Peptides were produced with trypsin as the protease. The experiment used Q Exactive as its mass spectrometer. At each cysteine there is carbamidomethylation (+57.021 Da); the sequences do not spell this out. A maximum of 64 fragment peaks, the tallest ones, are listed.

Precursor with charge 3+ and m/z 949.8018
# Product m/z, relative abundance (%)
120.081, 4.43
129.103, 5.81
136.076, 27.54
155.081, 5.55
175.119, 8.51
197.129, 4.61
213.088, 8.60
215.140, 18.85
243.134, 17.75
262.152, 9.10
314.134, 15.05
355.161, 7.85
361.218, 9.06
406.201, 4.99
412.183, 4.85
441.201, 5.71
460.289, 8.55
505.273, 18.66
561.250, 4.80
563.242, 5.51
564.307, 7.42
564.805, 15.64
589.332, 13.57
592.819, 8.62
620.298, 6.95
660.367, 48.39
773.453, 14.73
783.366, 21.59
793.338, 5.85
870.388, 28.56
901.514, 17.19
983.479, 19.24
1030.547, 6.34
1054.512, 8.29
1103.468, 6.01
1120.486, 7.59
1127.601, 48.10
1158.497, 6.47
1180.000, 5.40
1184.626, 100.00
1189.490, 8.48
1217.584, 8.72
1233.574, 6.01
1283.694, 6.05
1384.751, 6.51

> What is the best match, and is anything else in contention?
LESETGENLM[Oxidation]LTETVGPEQIAEVVSR
Chance of being right: 99%

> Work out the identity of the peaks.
{"155.081": "internal GP", "175.119": "y1+", "215.140": "a2+", "243.134": "b2+", "262.152": "y2+", "355.161": "internal PEQ", "361.218": "y3+", "412.183": "internal GPEQ", "441.201": "b4-H2O+", "460.289": "y4+", "564.307": "y10++", "589.332": "y5+", "592.819": "y11++", "660.367": "y6+", "773.453": "y7+", "901.514": "y8+", "1030.547": "y9+", "1103.468": "b10-NH3+", "1120.486": "b10+", "1127.601": "y10+", "1184.626": "y11+", "1233.574": "b11+", "1283.694": "y12+", "1384.751": "y13+"}

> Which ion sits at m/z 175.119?
The peak at m/z 175.119 is y1+: the last residue (R), charge 1+.

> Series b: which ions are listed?
b2, b10 and b11.

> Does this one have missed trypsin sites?
Missed cleavages: none.